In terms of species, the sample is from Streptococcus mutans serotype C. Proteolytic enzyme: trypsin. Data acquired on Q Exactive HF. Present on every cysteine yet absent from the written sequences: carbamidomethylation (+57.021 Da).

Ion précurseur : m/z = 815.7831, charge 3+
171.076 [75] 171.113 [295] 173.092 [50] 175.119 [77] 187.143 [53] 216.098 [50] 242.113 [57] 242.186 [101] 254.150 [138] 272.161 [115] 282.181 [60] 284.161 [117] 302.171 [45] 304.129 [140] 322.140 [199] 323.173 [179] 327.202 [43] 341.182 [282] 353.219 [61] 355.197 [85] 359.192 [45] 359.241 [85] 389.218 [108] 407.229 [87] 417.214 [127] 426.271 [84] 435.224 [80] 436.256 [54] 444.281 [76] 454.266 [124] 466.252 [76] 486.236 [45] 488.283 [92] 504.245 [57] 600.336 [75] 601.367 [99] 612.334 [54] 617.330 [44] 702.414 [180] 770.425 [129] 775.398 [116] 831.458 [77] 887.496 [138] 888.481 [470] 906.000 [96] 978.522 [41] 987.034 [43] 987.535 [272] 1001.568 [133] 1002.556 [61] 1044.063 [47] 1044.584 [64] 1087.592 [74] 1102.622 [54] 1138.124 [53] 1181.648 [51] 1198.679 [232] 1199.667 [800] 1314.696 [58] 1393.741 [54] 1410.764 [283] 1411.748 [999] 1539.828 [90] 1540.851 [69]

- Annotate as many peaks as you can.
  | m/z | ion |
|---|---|
| 175.119 | y1 +R |
| 359.241 | y3 +IA |
| 488.283 | y4 +E |
| 601.367 | y5 +I |
| 702.414 | y6 +T |
| 831.458 | y7 +Q(+0.98) |
| 888.481 | y8 +G |
| 1001.568 | y9 +L |
| 1102.622 | y10 +T |
| 1199.667 | y11 +P |
| 600.336 | y11 2+ |
| 1314.696 | y12 +D |
| 1411.748 | y13 +P |
| 1539.828 | y14 +K |
| 770.425 | y14 2+ |
| 906.000 | y17 2+ +GTI |
| 987.535 | y18 2+ +Y |
| 1087.592 | y20 2+ +SI |
| 1138.124 | y21 2+ +T |
| 171.113 | b2 +VA |
| 272.161 | b3 +T |
| 359.192 | b4 +S |
| 1044.063 | b20 2+ |
| 407.229 | y7-H2O 2+ |
| 1181.648 | y11-H2O |
| 1393.741 | y13-H2O |
| 978.522 | y18-H2O 2+ |
| 254.150 | b3-H2O |
| 341.182 | b4-H2O |
| 454.266 | b5-H2O |
| 617.330 | b6-H2O |
| 775.398 | b8-H2O |
| 173.092 | internal-AT |
| 242.186 | internal-IK |
| 284.161 | internal-TSI-H2O |
| 302.171 | internal-TSI |
| 304.129 | internal-YGT-H2O |
| 322.140 | internal-YGT |
| 435.224 | internal-IYGT |

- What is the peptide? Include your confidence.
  {"VATSIYGTIKPDPTLGQ(+0.98)TIEIAR": "99%"}